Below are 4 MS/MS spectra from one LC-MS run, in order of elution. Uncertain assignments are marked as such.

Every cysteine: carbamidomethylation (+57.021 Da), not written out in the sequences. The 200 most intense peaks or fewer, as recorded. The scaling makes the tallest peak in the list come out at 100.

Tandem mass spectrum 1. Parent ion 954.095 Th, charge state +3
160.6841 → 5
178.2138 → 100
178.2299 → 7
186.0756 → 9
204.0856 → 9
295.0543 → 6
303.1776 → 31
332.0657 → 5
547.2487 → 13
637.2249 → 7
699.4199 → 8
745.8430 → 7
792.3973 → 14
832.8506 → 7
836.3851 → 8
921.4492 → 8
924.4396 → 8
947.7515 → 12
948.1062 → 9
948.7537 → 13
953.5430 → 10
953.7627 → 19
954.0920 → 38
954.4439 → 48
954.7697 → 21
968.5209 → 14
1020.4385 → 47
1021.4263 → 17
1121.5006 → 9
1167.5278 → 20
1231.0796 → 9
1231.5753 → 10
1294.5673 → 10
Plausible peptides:
1) CTHKGRPGPQTWCATTPNFDEDQR with an M+1 precursor (prob. 0.60)
Interpreted peaks:
  303.1776 y(2)
  547.2487 y(4)
  947.7515 precursor-H2O+++
  953.7627 precursor+++
  954.0920 precursor+++ iso1
  1020.4385 y(8)
  1121.5006 y(9)
  1231.0796 y(21)++
  1231.5753 y(21)++ iso1

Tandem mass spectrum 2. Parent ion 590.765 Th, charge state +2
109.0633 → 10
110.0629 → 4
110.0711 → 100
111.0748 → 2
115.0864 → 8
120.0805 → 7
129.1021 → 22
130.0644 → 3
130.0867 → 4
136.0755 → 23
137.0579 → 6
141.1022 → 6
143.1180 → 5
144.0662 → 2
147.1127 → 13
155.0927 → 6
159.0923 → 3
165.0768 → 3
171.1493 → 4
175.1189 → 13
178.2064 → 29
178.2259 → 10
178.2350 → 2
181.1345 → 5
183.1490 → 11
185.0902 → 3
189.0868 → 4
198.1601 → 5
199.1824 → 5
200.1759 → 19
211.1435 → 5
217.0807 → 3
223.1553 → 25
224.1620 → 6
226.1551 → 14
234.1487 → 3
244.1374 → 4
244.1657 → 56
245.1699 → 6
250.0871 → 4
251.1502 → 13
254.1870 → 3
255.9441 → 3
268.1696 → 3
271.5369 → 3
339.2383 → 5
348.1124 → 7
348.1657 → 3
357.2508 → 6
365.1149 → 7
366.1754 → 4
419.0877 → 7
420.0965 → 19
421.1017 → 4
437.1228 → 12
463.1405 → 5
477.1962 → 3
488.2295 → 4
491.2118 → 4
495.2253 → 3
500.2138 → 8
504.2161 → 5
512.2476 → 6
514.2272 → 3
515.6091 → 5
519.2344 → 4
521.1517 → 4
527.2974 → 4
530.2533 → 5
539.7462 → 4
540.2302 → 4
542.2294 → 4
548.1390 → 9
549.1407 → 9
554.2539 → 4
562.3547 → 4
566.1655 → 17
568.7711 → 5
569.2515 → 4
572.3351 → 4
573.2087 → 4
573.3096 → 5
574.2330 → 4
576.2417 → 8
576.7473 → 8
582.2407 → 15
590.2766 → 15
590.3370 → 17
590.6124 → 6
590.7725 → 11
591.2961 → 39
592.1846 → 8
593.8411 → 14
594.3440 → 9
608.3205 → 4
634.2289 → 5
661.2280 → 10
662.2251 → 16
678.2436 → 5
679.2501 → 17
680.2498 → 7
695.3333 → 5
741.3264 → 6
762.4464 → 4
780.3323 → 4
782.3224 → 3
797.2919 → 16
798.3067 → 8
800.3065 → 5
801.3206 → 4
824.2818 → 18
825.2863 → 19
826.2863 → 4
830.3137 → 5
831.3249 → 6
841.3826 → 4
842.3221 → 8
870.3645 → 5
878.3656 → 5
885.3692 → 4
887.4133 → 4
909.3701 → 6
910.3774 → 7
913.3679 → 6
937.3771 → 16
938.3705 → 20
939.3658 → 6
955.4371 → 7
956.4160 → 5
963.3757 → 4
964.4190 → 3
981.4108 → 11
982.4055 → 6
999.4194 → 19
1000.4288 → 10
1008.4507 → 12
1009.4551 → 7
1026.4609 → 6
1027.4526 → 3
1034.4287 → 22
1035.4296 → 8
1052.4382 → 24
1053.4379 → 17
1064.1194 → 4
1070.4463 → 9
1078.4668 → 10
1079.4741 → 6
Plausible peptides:
1) HIDELYLPK with an iron(III) ion in place of three protons (+52.911 Da); the site is not settled (prob. 0.90)
Interpreted peaks:
  110.0711 H immonium
  111.0748 H immonium iso1
  129.1021 y(1)-H2O
  130.0867 y(1)-NH3
  136.0755 Y immonium
  147.1127 y(1)
  223.1553 a(2)
  226.1551 y(2)-H2O
  244.1657 y(2)
  245.1699 y(2) iso1
  251.1502 b(2)
  339.2383 y(3)-H2O
  357.2508 y(3)
  419.0877 b(3)
  548.1390 b(4)
  582.2407 precursor-NH3++
  661.2280 b(5)
  762.4464 y(6)
  824.2818 b(6)
  909.3701 a(7)
  910.3774 a(7) iso1
  913.3679 y(7)-NH3
  937.3771 b(7)
  1034.4287 b(8)
  1035.4296 b(8) iso1

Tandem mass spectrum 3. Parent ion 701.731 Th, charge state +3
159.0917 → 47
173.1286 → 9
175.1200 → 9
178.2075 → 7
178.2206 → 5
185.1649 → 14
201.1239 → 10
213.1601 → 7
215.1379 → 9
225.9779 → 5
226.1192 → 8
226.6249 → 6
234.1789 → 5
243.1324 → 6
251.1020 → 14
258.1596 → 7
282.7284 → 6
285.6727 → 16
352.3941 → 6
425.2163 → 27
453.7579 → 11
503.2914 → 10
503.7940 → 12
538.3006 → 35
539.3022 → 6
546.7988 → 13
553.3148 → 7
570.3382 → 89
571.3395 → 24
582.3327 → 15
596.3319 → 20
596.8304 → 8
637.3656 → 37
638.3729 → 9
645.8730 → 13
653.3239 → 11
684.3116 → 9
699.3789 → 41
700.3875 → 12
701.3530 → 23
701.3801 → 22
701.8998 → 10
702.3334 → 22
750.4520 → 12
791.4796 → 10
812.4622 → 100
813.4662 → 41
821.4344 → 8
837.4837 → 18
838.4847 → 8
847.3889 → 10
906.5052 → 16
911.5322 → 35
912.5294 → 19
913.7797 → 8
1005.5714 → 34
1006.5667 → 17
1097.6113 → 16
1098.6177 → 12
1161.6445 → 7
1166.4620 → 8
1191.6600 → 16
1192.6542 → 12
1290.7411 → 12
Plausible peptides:
1) LAKHLEVDVWVIEPQGIR with an M+1 precursor (prob. 0.90)
Interpreted peaks:
  159.0917 W immonium
  175.1200 y(1)
  185.1649 internal-VI-CO
  213.1601 internal-VI
  215.1379 internal-LE-CO
  226.1192 internal-PQ
  243.1324 internal-LE
  285.6727 y(5)++
  453.7579 b(8)++
  503.2914 b(9)++
  503.7940 b(9)++ iso1
  553.3148 y(5)-NH3
  570.3382 y(5)
  571.3395 y(5) iso1
  596.3319 b(10)++
  596.8304 b(10)++ iso1
  645.8730 b(11)++
  699.3789 y(6)
  700.3875 y(6) iso1
  791.4796 b(7)
  812.4622 y(7)
  813.4662 y(7) iso1
  906.5052 b(8)
  911.5322 y(8)
  912.5294 y(8) iso1
  1005.5714 b(9)
  1006.5667 b(9) iso1
  1097.6113 y(9)
  1098.6177 y(9) iso1
  1191.6600 b(10)
  1192.6542 b(10) iso1
  1290.7411 b(11)

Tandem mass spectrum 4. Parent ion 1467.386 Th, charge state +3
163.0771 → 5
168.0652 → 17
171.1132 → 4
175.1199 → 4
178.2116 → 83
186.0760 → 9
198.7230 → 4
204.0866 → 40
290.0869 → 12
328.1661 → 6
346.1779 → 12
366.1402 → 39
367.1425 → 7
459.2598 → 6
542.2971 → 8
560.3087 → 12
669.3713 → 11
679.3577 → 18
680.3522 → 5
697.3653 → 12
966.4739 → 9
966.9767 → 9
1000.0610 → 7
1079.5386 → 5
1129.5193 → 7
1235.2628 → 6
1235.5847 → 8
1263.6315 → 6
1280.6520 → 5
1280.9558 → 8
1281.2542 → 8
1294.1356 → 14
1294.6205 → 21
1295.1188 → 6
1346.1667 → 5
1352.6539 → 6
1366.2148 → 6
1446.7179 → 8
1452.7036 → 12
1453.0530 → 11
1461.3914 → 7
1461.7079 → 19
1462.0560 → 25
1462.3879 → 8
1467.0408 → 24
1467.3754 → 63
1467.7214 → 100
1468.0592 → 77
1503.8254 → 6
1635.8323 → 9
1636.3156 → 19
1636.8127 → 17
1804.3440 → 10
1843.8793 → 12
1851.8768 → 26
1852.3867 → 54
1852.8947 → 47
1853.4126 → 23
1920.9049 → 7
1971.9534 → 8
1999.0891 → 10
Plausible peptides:
1) TPFITHPGYDTGNGIQLPGTSGQQPTVGQQMIFEEHGFRR with an M+1 precursor (prob. 0.55)
Interpreted peaks:
  171.1132 a(2)
  175.1199 y(1)
  328.1661 b(3)-H2O
  346.1779 b(3)
  459.2598 b(4)
  542.2971 b(5)-H2O
  560.3087 b(5)
  669.3713 a(6)
  679.3577 b(6)-H2O
  697.3653 b(6)
  966.4739 y(16)++
  966.9767 y(16)++ iso1
  1129.5193 b(10)
  1294.1356 y(23)++
  1461.3914 precursor-NH3+++
  1467.0408 precursor+++
  1467.3754 precursor+++ iso1
  1467.7214 precursor+++ iso2
  1468.0592 precursor+++ iso3
  1635.8323 y(30)++
  1851.8768 y(34)++
  1852.3867 y(34)++ iso1
  1852.8947 y(34)++ iso2

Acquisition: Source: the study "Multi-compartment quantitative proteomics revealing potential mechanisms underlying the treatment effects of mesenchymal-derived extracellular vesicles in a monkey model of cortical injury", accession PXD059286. Source species: Macaca mulatta. Enzyme: trypsin. Spectra from Orbitrap Fusion Lumos, fragmentation method HCD.